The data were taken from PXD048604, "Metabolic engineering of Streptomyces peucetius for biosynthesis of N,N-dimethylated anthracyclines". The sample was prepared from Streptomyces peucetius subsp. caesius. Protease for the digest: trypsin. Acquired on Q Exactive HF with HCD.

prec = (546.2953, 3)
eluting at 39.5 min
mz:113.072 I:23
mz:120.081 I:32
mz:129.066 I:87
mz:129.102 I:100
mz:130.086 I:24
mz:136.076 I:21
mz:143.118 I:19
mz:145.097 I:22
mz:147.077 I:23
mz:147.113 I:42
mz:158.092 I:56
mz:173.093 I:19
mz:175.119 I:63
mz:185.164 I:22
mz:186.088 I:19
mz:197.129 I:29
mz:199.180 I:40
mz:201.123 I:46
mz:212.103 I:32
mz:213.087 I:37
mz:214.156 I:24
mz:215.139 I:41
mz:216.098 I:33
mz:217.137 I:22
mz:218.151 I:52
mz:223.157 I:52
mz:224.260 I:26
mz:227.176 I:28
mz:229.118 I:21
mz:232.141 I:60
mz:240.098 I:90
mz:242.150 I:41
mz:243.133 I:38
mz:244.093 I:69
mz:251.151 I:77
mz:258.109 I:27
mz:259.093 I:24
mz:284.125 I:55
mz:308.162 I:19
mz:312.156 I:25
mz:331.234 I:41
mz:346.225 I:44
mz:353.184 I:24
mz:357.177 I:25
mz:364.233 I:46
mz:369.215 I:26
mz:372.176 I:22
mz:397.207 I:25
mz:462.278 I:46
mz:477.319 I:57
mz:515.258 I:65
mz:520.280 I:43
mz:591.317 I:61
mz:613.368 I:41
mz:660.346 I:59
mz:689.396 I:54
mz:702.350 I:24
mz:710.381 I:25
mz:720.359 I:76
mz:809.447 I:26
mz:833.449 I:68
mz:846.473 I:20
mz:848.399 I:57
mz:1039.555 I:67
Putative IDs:
  [Carbamidomethyl]-ADIQIPADIKPADGR (prob. 85%)
Formula: C70H117N21O24; Theoretical neutral mass: 1635.8580 Da; Error: +3.7 ppm; Intensity explained: 25%; Backbone bonds with an ion: 7 of 14; Protein's organism: Streptomyces peucetius; Observed mass: 1635.864 Da; Residues the ladder does not order: Q4-I5, P6-K10, P11-D13
Peak identities:
* 129.07 = b1
* 158.09 = y1-17
* 175.12 = y1
* 216.10 = a2
* 232.14 = y2
* 244.09 = b2
* 284.13 = internal PAD
* 357.18 = b3
* 397.21 = internal IPAD
* 515.26 = y5
* 520.28 = y10(2+)
* 1039.56 = y10